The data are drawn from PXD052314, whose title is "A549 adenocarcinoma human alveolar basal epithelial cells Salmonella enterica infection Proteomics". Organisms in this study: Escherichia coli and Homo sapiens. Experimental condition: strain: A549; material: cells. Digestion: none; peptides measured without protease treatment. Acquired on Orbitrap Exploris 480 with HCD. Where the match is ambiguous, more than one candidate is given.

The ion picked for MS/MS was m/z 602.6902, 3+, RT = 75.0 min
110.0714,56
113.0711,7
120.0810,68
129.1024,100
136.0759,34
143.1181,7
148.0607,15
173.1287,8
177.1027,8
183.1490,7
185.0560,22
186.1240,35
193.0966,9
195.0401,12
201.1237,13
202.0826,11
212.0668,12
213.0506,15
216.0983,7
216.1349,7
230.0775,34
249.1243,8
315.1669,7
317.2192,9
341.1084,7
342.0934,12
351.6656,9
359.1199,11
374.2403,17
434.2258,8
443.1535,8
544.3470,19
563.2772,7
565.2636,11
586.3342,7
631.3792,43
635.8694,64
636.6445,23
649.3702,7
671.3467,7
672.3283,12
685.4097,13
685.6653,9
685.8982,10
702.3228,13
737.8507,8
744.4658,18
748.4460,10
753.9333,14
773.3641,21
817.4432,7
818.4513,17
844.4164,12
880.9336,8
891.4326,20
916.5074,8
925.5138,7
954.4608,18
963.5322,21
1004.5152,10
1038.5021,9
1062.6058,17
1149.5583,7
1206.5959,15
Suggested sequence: MKYILVTGGVISGIGKGI
Probability: 0.90
Runners-up: -
Mods: none; Calculated monoisotopic mass: 1805.0485 Da; Precursor mass error: +0.2 ppm; Share of listed intensity explained: 18%; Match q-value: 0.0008; Measured neutral mass: 1805.049 Da; Residues the ladder does not order: M1-L5, T7-G9, G13-I14, K16-I18
Ions assigned: y3 = 317.22; y4 = 374.24; y6 = 544.35; y7 = 631.38; y8 = 744.47; b5 = 649.37; b6 = 748.45; b9 = 963.53; b10 = 1062.61; imm(Y) = 136.08